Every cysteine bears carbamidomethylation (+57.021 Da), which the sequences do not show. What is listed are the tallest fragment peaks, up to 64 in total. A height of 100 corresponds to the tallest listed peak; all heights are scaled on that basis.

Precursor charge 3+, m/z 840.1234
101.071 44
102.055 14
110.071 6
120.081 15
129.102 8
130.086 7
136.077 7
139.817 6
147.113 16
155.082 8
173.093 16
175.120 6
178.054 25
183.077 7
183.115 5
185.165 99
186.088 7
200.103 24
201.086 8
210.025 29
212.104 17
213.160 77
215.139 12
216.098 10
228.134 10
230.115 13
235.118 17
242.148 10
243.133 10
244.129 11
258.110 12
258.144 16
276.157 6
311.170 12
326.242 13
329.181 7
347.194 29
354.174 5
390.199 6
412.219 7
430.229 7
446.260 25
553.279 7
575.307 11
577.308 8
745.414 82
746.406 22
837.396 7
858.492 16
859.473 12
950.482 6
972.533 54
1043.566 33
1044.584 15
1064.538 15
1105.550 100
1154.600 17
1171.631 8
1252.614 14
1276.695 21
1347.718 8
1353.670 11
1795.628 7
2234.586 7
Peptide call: VILTPHIGGSTAEAQANIGLEVAEK (99%)
Modifications: none
Chemical formula: C110H184N30O37
Precursor error: +1.8 ppm
Intensity explained: 63%
Backbone bonds with an ion: 13 of 24
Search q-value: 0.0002
Order not fixed by the main ion series: V1-I2, T4-E13, G19-L20
Matched peaks: {"y_1": 147.11, "y_2": 276.16, "y_3": 347.19, "y_4": 446.26, "y_5": 575.31, "y_7": 745.41, "y_8": 858.49, "y_9": 972.53, "y_10": 1043.57, "y_11": 1171.63, "b_2": 213.16, "b_3": 326.24, "b_13": 1276.70, "b_14": 1347.72, "y_1-H2O": 129.10, "y_1-NH3": 130.09, "y_2-H2O": 258.14, "y_3-H2O": 329.18, "y_11-NH3": 1154.60, "y_11-H2O^2": 577.31, "a_2": 185.17, "int. TA-H2O": 155.08, "int. TA": 173.09, "int. AE-H2O": 183.08, "int. AN": 186.09, "int. AQ": 200.10, "int. AE": 201.09, "int. LT": 215.14, "int. NI": 228.13, "int. PH": 235.12, "int. LE": 243.13, "imm Q": 101.07, "imm E": 102.06, "imm H": 110.07}

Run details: Enzyme used for proteolysis: trypsin. Spectra were acquired on Orbitrap Fusion. Fragment m/z values are singly charged equivalents where a charge could be assigned, and as recorded otherwise.